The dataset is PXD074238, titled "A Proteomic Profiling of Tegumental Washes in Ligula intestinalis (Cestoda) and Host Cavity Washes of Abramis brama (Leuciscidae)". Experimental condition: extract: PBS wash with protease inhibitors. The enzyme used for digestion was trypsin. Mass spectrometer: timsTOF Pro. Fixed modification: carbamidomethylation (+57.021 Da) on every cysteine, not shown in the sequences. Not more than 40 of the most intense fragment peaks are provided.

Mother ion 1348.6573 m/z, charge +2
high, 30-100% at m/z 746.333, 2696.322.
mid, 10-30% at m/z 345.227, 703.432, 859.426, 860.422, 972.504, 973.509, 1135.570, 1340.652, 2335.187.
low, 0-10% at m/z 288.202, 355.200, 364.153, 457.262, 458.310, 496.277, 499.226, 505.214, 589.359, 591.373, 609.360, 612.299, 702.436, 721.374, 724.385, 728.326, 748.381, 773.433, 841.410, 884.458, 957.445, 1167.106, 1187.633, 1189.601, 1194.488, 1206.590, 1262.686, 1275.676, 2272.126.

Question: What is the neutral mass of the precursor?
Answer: Mass (neutral) 2695.300 Da, computed as (m/z − 1.00728) × 2.

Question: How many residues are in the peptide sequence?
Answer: 24 residues.

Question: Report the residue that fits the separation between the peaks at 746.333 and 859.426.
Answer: The spacing comes out at 113.093. That corresponds to leucine or isoleucine (L/I), residue mass 113.084.

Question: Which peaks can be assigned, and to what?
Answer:
y2 +LR 288.202
y3 +G 345.227
y4 +L 458.310
y5 +M 589.359
y6 +I 702.436
y10 1187.633
y21(2+) 1167.106
b3 +TFD 364.153
b7 746.333
b8 +I 859.426
b9 +L 972.504
b10 +Y 1135.570
b11 +A 1206.590
b7-H2O 728.326
b8-H2O 841.410
prec 2696.322
int PEGVI 496.277
int PEGVIL 609.360

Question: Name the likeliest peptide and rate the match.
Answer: TFDPEGVILYAESSPDSWIMLGLR
Assignment confidence: 99%
Lower-ranked matches: nothing close

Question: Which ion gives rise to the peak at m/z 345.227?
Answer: m/z 345.227, ion y3, the last 3 residues (GLR), charge 1+.

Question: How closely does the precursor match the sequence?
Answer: The computed m/z is 1348.6675; the error is therefore -7.5 ppm.